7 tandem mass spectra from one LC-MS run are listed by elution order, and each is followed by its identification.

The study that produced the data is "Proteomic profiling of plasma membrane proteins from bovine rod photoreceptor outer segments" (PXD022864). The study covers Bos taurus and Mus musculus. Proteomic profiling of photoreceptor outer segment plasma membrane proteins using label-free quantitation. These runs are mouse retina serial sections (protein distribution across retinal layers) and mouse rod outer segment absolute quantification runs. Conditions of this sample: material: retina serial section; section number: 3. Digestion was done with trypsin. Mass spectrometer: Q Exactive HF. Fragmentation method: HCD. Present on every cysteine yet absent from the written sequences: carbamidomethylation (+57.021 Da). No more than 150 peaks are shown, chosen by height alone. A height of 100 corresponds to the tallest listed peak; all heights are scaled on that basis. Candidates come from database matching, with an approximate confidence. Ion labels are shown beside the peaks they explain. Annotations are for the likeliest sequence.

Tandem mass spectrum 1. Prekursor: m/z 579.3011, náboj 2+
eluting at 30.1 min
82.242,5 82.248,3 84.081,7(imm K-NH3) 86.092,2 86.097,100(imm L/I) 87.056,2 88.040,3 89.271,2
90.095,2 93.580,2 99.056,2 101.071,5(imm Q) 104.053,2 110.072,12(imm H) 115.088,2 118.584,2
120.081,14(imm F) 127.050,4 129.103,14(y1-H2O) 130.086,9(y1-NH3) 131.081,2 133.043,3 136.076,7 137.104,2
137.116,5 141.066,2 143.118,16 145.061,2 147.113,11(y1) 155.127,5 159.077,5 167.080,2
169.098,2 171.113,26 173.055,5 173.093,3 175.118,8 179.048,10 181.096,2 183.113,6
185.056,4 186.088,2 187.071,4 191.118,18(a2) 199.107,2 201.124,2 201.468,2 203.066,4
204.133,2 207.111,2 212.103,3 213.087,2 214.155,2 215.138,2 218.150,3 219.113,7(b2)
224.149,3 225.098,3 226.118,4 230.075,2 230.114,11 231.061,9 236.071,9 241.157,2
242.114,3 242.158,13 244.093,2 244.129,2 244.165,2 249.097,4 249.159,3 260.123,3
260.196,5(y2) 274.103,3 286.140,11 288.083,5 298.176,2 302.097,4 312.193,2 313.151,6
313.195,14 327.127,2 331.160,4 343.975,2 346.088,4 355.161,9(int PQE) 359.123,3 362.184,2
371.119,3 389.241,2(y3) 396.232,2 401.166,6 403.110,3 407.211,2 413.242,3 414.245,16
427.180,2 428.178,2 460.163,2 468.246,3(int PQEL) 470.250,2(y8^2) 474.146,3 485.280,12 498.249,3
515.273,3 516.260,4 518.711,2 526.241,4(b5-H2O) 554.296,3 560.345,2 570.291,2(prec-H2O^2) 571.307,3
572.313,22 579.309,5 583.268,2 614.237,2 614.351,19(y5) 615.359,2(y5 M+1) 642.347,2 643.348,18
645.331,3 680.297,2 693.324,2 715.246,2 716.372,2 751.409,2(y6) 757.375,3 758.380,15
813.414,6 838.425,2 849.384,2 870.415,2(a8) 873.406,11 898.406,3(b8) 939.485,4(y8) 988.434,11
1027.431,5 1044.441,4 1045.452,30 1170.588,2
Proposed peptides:
1. AFTSHPQELK	0.90

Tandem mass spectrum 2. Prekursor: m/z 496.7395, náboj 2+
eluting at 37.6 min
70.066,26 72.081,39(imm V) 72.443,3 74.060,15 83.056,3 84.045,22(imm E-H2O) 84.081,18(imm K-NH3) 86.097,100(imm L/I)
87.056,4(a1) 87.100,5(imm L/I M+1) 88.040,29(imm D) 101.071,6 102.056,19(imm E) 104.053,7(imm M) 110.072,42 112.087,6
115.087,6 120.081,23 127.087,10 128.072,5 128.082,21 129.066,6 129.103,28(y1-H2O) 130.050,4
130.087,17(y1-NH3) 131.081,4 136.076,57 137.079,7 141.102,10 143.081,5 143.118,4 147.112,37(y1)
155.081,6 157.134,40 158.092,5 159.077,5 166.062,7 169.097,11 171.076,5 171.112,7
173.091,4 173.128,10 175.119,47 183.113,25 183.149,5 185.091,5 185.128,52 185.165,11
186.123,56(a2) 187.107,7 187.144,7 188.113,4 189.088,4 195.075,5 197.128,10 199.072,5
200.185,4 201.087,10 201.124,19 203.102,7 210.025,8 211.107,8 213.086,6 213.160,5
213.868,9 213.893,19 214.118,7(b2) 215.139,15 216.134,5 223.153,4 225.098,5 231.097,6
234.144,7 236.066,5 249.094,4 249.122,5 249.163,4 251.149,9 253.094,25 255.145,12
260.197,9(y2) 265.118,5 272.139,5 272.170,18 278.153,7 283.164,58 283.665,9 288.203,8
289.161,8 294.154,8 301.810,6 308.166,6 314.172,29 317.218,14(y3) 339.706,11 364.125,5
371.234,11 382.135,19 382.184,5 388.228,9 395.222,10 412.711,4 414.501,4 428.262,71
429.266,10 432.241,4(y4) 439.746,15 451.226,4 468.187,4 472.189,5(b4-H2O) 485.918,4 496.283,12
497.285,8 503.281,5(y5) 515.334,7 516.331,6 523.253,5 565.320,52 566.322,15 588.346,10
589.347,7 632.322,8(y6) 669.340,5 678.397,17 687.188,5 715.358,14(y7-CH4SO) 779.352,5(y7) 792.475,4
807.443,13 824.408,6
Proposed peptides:
1. NVM(+15.99)EADGIK	0.99

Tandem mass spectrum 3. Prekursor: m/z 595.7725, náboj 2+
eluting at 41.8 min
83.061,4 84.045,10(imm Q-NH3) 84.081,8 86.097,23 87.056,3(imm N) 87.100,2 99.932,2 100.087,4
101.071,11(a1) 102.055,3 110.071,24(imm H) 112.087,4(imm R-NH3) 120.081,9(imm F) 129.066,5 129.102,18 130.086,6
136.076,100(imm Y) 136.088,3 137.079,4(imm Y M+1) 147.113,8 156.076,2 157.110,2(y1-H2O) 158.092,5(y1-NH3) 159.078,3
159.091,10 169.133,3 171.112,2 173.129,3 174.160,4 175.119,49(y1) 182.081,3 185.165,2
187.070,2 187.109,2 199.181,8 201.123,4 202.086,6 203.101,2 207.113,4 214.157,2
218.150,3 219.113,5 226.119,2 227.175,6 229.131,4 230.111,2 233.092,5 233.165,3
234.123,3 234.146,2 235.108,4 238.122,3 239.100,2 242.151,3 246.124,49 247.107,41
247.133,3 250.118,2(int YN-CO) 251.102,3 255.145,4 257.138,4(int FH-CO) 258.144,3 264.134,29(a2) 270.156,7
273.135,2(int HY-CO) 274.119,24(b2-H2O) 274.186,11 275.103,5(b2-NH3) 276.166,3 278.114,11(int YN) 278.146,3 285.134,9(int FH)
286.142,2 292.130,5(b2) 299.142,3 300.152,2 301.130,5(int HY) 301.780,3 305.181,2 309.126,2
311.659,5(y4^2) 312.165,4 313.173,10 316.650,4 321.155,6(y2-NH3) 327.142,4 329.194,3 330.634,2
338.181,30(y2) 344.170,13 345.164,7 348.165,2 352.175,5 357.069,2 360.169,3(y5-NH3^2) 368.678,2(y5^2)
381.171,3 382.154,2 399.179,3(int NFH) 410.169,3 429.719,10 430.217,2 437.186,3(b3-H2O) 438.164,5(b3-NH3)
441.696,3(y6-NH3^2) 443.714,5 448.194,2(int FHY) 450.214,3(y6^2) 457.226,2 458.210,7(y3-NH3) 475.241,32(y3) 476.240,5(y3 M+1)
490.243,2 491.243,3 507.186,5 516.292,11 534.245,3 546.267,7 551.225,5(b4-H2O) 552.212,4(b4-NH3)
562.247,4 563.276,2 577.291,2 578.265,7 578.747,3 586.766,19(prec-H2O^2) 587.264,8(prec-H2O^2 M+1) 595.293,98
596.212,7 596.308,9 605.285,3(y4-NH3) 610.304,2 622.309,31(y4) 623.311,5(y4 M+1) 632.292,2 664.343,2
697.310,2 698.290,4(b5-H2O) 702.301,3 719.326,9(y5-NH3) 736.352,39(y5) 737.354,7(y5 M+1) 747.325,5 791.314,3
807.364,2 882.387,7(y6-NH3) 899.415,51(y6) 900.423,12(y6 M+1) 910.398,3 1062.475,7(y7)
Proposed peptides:
1. QYYNFHYR	0.99

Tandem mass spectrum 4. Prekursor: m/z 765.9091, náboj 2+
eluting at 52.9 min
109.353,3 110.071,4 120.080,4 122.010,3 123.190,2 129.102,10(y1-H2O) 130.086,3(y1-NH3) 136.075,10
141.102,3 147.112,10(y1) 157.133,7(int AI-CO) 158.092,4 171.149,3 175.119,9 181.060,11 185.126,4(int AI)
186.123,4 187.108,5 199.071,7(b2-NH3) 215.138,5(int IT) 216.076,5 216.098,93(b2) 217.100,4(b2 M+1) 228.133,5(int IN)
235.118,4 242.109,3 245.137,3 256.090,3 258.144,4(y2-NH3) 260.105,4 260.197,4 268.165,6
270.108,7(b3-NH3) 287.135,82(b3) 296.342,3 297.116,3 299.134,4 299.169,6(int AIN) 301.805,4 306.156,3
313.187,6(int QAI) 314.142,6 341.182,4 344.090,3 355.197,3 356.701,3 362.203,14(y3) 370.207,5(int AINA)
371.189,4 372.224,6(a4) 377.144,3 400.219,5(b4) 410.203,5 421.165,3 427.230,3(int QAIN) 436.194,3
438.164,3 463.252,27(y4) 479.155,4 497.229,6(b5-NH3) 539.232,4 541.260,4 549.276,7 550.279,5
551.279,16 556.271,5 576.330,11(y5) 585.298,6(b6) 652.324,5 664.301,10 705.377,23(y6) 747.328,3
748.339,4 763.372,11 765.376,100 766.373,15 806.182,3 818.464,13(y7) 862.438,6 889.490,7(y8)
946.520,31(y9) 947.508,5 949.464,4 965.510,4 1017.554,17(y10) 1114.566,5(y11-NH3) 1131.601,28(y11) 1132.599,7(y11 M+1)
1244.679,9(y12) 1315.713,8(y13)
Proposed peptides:
1. SQAINAGAIEITSQK	0.99

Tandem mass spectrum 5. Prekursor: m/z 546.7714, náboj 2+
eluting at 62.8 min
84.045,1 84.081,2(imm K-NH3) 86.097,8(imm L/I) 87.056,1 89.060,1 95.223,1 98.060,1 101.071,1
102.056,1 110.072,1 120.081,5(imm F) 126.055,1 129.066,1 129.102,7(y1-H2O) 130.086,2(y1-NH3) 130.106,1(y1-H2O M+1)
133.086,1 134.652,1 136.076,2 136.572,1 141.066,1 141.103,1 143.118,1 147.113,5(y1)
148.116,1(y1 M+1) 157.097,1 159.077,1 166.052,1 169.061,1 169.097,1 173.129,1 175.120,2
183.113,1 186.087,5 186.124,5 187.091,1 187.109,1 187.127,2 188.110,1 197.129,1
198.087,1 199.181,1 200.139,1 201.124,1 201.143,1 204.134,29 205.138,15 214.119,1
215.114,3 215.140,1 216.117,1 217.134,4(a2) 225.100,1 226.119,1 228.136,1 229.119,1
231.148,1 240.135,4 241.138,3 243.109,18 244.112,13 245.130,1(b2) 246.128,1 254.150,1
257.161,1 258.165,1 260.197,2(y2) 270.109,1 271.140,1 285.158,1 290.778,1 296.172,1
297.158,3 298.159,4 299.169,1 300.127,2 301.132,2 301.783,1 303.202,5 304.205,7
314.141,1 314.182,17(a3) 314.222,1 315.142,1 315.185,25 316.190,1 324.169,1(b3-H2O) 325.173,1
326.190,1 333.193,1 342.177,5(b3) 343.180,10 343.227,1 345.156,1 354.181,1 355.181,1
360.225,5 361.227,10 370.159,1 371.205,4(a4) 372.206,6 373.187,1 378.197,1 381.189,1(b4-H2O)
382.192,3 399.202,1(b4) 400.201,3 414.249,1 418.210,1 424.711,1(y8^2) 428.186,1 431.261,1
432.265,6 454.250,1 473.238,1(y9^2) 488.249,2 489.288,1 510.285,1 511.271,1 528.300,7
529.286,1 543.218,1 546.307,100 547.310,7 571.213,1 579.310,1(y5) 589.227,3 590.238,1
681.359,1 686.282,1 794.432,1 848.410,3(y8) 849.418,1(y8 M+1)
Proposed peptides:
1. FPPGDFGDIK	0.98

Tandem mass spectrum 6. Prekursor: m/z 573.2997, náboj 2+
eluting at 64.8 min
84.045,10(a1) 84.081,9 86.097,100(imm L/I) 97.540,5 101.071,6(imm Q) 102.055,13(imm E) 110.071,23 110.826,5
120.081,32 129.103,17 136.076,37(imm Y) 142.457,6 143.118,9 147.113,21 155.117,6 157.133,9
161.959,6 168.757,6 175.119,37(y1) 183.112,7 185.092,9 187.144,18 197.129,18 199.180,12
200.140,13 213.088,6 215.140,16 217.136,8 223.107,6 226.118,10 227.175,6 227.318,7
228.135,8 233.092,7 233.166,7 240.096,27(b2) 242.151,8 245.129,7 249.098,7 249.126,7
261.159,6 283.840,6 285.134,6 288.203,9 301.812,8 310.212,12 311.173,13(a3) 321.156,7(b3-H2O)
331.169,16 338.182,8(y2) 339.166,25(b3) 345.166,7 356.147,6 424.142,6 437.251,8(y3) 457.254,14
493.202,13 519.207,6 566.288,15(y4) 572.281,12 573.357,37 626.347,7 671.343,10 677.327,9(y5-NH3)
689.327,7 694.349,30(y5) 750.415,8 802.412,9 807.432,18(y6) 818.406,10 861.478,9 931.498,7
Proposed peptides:
1. (-17.03)-QQVLQEVYR	0.99

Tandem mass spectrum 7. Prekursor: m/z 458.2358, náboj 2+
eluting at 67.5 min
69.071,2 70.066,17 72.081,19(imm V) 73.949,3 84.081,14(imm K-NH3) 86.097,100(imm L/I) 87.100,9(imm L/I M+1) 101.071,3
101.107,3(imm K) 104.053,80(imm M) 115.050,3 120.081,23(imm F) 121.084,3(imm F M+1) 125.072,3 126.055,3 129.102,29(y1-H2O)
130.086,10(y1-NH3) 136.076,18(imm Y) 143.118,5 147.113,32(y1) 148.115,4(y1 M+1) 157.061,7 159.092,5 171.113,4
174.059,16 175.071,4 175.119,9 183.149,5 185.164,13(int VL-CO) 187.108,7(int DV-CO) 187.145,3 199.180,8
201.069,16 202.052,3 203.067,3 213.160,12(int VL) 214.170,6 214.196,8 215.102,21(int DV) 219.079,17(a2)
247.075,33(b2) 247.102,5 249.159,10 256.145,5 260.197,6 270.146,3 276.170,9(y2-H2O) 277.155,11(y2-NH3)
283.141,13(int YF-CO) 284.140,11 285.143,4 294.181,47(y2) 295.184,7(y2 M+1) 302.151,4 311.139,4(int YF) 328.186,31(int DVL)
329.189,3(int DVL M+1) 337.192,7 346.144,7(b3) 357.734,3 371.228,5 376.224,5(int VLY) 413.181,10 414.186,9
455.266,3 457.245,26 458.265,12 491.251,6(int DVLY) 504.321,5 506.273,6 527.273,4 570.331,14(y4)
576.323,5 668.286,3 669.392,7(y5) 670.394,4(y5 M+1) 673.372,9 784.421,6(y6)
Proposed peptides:
1. MDVLYFK	0.99